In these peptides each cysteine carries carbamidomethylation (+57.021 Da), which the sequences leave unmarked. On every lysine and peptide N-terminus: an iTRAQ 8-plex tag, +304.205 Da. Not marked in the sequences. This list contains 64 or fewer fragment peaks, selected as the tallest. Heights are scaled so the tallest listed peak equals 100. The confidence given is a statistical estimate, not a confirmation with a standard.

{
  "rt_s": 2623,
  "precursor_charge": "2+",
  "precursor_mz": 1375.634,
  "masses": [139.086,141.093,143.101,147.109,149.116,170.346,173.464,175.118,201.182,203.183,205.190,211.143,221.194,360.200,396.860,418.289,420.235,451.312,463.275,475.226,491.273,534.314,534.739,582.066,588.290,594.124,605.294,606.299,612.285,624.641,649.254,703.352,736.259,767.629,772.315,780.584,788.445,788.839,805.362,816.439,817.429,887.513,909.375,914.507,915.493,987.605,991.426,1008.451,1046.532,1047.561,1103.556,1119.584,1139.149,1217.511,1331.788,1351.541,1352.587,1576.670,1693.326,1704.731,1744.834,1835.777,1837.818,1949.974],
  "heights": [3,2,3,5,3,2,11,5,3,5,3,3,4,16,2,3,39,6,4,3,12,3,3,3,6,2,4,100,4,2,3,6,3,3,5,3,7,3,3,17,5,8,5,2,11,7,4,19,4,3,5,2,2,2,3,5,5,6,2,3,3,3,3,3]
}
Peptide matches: {"DADPLVMGAPGAPMDVHCHDANR": "confident"}
Modified residues: only the fixed ones
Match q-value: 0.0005
Assignments:
y1 175.12
int(PL) 211.14
y3 360.20
b1 420.24
a2 463.28
y4 475.23
b2 491.27
b3-H2O 588.29
b3 606.30
y5 612.29
b4 703.35
y6 772.32
a5 788.45
y14²⁺ 788.84
b5 816.44
a6 887.51
y7 909.38
b6 915.49
y8-NH3 991.43
y8 1008.45
b7 1046.53
b8 1103.56
y11 1351.54
y14 1576.67
y16 1704.73
y17 1835.78

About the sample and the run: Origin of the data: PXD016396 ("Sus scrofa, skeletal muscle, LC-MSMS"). The sample was obtained from Sus scrofa domesticus. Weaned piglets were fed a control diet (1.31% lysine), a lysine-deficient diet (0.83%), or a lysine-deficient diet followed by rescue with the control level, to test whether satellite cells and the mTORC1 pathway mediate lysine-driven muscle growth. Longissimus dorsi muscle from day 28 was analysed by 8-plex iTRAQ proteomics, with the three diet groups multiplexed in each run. Sample conditions: run type: fraction series; strain: Duroc x Landrace x Large White crossbred; material: longissimus dorsi skeletal muscle; multiplexed diets: control (1.31% lysine), lysine deficiency (0.83% lysine), lysine rescue, pooled reference; fraction: 10. Digested with trypsin. Instrument and fragmentation method: Orbitrap Fusion, HCD.